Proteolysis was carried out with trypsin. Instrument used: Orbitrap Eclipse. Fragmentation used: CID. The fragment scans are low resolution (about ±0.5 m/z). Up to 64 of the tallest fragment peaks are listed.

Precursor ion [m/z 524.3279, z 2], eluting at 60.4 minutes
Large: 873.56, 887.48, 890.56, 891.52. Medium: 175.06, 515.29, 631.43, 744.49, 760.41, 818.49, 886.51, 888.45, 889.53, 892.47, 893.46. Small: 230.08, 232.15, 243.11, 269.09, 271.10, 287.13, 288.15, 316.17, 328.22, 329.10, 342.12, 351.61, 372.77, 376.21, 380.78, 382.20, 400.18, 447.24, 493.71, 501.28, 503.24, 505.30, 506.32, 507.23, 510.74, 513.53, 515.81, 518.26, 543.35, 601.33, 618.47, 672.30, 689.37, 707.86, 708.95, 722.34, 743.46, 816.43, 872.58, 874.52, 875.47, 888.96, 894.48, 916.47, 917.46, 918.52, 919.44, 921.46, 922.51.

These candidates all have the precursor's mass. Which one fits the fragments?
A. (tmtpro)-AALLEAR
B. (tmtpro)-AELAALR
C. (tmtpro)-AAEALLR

Option B. b and y ions with a match: 6 for A, 10 for B and 8 for C.

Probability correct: 85%
Not ruled out: (tmtpro)-AAALLER (confidence 5%)
Peak assignments, taking the likeliest candidate: y1+ 175.06, y2-NH3+ 271.10, y2+ 288.15, b1+ 376.21, b2+ 505.30, precursor-H2O++ 515.29, y5+ 543.35, b3+ 618.47, y6+ 672.30, b4+ 689.37, b5+ 760.41, b6+ 873.56, b6+ iso1 874.52